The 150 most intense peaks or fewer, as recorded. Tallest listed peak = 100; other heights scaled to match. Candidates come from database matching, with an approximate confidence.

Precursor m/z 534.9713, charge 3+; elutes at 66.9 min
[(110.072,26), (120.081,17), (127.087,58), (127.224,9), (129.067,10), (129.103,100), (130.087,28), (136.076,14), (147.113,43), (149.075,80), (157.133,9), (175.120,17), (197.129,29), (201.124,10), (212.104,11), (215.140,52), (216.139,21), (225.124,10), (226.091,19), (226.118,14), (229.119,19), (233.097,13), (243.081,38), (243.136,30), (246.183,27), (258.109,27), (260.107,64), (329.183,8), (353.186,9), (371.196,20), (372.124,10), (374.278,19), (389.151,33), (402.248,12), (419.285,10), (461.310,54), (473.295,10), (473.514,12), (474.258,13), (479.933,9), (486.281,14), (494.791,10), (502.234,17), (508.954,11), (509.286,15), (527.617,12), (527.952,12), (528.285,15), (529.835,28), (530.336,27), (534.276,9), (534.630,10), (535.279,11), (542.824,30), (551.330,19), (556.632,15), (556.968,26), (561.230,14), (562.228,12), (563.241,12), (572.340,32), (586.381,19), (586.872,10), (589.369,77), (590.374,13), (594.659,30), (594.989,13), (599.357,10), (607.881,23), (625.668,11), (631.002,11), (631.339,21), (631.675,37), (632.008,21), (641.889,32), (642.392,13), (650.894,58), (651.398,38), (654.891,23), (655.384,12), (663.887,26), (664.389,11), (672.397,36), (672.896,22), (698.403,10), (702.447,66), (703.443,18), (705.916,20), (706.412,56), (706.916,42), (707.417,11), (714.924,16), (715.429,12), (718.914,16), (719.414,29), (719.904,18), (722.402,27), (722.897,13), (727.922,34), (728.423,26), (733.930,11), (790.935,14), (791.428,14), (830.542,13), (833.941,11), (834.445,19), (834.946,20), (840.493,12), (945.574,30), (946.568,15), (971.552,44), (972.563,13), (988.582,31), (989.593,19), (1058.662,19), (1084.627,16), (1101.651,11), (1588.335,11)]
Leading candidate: MQELIDK(+43.01)LQSKVK
Match confidence: 0.50
Other candidates: none found
Measured neutral mass: 1601.892 Da
Fragment matches:
129.103: y1-H2O+
130.087: y1-NH3+
147.113: y1+
243.081: b2-NH3+
246.183: y2+
260.107: b2+
329.183: internal-LQS
353.186: internal-QEL-H2O
371.196: internal-QEL
372.124: b3-NH3+
374.278: y3+
389.151: b3+
461.310: y4+
486.281: y8-NH3++
494.791: y8++
502.234: b4+
542.824: y9-NH3++
551.330: y9++
572.340: y5-NH3+
589.369: y5+
590.374: y5+ isotope
599.357: y10-NH3++
607.881: y10++
663.887: y11-NH3++
664.389: y11-NH3++ isotope
672.397: y11++
672.896: y11++ isotope
702.447: y6+
719.904: b12-H2O++
727.922: y12-NH3++
728.423: y12-NH3++ isotope
971.552: y8-NH3+
972.563: y8-NH3+ isotope
988.582: y8+
989.593: y8+ isotope
1084.627: y9-NH3+
1101.651: y9+

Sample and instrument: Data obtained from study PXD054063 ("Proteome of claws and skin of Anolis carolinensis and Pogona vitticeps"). Species listed for the study: Anolis carolinensis and Pogona vitticeps. The enzyme used for digestion was trypsin. These are HCD spectra acquired on Orbitrap Exploris 480.